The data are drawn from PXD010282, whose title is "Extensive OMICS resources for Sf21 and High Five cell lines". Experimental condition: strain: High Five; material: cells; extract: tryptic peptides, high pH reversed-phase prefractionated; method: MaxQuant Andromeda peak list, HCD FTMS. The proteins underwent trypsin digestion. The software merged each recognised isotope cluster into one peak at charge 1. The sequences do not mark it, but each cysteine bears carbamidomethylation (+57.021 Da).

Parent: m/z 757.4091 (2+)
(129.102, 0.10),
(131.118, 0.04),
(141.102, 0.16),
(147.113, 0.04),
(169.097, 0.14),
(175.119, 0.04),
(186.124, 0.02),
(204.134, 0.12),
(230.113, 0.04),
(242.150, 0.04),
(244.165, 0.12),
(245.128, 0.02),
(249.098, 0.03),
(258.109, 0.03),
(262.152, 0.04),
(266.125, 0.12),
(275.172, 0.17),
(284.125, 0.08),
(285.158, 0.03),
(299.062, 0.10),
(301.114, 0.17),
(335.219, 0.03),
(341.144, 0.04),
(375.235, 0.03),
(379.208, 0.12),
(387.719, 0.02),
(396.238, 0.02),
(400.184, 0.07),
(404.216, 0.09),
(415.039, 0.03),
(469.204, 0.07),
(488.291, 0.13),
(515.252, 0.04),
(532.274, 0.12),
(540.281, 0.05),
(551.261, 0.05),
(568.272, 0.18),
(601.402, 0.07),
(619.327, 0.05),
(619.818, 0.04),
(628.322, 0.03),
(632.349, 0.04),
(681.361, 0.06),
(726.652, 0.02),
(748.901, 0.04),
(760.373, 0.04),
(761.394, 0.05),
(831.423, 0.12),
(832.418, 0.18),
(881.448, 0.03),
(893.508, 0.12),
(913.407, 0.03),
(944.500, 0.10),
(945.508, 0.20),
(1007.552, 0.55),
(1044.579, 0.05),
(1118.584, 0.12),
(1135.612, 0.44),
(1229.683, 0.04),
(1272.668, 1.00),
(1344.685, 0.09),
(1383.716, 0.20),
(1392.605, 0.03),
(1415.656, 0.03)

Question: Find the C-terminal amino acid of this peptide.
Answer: Arginine (R).

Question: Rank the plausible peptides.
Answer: IQHQNYELLLSR [99%]

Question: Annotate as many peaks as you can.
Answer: {"1272.67": "y10", "1007.55": "y8", "1135.61": "y9", "893.51": "y7", "1118.58": "y9-NH3", "379.21": "b3", "266.13": "internal QH", "601.40": "y5", "242.15": "b2", "262.15": "y2", "175.12": "y1", "748.90": "precursor-NH3^2", "375.24": "y3", "628.32": "y10-NH3^2", "913.41": "b7"}